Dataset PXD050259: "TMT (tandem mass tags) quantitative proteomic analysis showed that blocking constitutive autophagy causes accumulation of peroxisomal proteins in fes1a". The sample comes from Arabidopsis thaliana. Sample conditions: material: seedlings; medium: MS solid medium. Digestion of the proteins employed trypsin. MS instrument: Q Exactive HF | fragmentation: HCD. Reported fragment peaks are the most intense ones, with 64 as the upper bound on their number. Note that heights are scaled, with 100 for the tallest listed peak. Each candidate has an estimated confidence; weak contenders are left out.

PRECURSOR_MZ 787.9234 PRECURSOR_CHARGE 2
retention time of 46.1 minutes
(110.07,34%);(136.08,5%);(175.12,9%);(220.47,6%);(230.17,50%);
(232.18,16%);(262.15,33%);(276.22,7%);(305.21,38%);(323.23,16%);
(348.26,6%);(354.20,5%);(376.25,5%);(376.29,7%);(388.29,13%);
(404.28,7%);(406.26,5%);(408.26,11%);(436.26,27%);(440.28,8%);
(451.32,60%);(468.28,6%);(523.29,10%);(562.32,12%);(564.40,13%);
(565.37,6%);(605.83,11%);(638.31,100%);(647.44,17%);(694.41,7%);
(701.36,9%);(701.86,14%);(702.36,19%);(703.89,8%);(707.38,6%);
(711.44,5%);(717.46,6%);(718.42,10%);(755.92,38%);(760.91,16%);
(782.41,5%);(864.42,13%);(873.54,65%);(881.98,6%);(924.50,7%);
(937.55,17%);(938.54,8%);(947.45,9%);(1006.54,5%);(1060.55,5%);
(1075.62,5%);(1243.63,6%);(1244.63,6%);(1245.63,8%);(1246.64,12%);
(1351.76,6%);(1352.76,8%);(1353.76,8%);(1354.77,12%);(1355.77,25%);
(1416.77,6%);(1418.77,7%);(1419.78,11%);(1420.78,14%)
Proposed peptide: [+304.2071]-MSDPEM[+15.9949]IK[+304.2071]
Confidence: almost certain
Modified residues: a TMTpro tag on the N-terminus, oxidation on M6 and a TMTpro tag on K8
Chemical formula: C55[13C]14H117N11[15N]4O21S2
Calculated mass: 1573.8341 Da
Precursor error: -1.2 ppm
Share of listed intensity explained: 41%
Backbone bonds with an ion: 6 of 7
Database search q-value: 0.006
Observed mass: 1573.832 Da
Annotated peaks:
ion	m/z
y1	451.32
y2	564.40
y3	711.44
b1	436.26
b2	523.29
b3	638.31
y3-64	647.44
y5-64	873.54
b6-64	947.45
a1	408.26
p-64^2+	755.92
tag ion	305.21